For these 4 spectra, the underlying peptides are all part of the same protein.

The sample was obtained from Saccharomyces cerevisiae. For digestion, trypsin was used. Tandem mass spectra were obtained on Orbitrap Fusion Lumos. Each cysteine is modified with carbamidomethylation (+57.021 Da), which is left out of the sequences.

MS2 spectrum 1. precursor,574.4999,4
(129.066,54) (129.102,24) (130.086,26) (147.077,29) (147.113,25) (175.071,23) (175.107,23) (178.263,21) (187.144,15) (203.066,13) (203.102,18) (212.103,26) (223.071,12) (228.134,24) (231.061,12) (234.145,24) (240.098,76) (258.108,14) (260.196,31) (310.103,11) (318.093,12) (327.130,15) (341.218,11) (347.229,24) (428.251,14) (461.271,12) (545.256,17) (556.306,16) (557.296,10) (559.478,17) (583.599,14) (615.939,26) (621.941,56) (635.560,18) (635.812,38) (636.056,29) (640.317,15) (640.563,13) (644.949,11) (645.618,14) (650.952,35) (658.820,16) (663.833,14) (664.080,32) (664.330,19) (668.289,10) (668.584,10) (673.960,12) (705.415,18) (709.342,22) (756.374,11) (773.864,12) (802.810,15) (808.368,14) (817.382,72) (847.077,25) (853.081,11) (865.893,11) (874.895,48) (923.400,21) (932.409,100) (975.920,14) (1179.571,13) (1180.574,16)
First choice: EQSSN(deam)DSETHTEDESTKELK
Match probability: 98%
Fragment matches:
129.102: y1-18
130.086: y1-17
147.077: int(SS-28)
147.113: y1
175.071: int(SS)
203.066: int(SN(deam))
231.061: int(N(deam)D)
240.098: b2-18
258.108: b2
260.196: y2
318.093: int(SN(deam)D)
327.130: b3-18
545.256: y14^3+
583.599: y15^3+
621.941: y16^3+
650.952: y17^3+
658.820: y11^2+
705.415: y6
709.342: y12^2+
773.864: y13^2+
808.368: y14-18^2+
817.382: y14^2+
865.893: y15-18^2+
874.895: y15^2+
923.400: y16-18^2+
932.409: y16^2+
975.920: y17^2+
1179.571: y10
1180.574: y10 isotope

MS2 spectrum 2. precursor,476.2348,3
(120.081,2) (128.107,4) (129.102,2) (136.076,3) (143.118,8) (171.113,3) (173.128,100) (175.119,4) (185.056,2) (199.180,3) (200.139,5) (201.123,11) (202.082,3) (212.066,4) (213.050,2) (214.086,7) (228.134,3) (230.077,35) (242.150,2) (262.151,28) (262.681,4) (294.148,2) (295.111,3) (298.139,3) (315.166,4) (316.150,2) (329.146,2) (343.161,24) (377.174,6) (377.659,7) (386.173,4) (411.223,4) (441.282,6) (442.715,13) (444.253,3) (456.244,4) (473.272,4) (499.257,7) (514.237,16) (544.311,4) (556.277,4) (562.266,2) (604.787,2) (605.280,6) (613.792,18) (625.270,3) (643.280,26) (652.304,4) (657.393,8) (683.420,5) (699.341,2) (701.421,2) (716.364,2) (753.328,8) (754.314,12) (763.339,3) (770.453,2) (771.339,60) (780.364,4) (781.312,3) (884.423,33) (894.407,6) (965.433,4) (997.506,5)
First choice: SIN(deam)NLIQEHDSR
Match probability: 95%
Other possibilities: SINN(deam)LIQEHDSR, probability 5%
Fragment matches (first sequence):
173.128: a2
175.119: y1
200.139: int(NL-28)
201.123: b2
202.082: int(N(deam)N-28)
228.134: int(NL)
230.077: int(N(deam)N)
242.150: int(IQ)
262.151: y2
298.139: b3-18
316.150: b3
343.161: int(IN(deam)N)
377.174: y3
377.659: y6-17^2+
386.173: y6^2+
442.715: y7^2+
456.244: int(IN(deam)NL)
499.257: y8^2+
514.237: y4
556.277: y9^2+
604.787: y10-18^2+
605.280: y10-17^2+
613.792: y10^2+
625.270: y5-18
643.280: y5
753.328: y6-18
754.314: y6-17
771.339: y6
884.423: y7
997.506: y8

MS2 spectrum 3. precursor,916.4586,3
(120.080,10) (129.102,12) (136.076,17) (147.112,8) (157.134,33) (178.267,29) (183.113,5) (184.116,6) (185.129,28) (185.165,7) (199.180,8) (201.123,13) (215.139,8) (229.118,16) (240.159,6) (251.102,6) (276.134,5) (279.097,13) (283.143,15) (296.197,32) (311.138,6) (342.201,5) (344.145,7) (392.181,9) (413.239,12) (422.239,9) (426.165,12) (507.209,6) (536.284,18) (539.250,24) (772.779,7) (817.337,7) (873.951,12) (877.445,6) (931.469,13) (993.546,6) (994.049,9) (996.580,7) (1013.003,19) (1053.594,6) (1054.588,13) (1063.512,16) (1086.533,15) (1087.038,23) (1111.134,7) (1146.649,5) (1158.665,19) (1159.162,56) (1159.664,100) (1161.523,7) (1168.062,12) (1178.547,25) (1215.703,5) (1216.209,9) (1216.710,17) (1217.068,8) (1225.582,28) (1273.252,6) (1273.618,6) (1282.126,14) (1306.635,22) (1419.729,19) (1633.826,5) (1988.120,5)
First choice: ALIDYFYDLDVLKDGENNINFQK
Match probability: 99%
Fragment matches:
120.080: imm. F
129.102: y1-18
136.076: imm. Y
147.112: y1
157.134: a2
185.129: b2
342.201: int(LID)
344.145: int(DLD)
392.181: int(IDY)
413.239: b4
422.239: y3
426.165: int(DYF)
507.209: int(YDLD)
536.284: y4
539.250: int(IDYF)
873.951: y15^2+
877.445: y7
931.469: y16^2+
1013.003: y17^2+
1063.512: y9
1086.533: y18^2+
1087.038: y18^2+ isotope
1161.523: y10-17
1168.062: y19^2+
1178.547: y10
1217.068: y20-17^2+
1225.582: y20^2+
1273.618: y21-17^2+
1282.126: y21^2+
1306.635: y11
1419.729: y12
1633.826: y14

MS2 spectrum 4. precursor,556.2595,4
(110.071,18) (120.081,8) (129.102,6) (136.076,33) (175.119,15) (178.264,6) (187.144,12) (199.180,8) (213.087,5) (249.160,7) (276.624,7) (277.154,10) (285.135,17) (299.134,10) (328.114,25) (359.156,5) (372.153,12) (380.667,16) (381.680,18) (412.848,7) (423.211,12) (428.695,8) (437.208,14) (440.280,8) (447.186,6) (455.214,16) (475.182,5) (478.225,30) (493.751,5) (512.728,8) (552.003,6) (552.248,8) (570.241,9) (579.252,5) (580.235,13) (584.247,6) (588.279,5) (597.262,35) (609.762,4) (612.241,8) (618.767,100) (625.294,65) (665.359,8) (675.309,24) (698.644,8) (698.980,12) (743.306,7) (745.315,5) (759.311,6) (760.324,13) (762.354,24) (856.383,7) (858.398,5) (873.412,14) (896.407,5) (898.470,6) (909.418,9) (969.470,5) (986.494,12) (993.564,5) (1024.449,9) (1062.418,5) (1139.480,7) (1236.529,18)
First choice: KN(deam)DTHYLLPDDFHFSTDR
Match probability: 98%
Fragment matches:
110.071: imm. H
120.081: imm. F
136.076: imm. Y
175.119: y1
213.087: int(PD)
249.160: int(YL-28)
277.154: int(YL)
285.135: int(FH)
299.134: b5^2+
328.114: int(PDD)
359.156: b3
372.153: b6-17^2+
380.667: b6^2+
381.680: y6^2+
412.848: y10^3+
428.695: b7-17^2+
437.208: b7^2+
455.214: y7^2+
475.182: int(PDDF)
478.225: y4
493.751: b8^2+
512.728: y8^2+
552.003: p-17^4+
570.241: y9^2+
579.252: b5-18
580.235: b5-17
588.279: y14^3+
597.262: b5
609.762: y10-18^2+
612.241: int(PDDFH)
618.767: y10^2+
625.294: y5
675.309: y11^2+
698.644: y17^3+
698.980: y17^3+ isotope
743.306: b6-17
759.311: int(PDDFHF)
760.324: b6
762.354: y6
856.383: b7-17
873.412: b7
909.418: y7
969.470: b8-17
986.494: b8
1024.449: y8
1139.480: y9
1236.529: y10

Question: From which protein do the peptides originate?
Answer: Condensin complex subunit 2 (BRN1, P38170).

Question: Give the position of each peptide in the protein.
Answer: ALIDYFYDLDVLKDGENNINFQK (52-74), KNDTHYLLPDDFHFSTDR (491-508), SINNLIQEHDSR (657-668), EQSSNDSETHTEDESTKELK (672-691).

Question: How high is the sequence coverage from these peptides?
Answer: Of the 754 residues in the protein, the peptides cover 73, or 10%.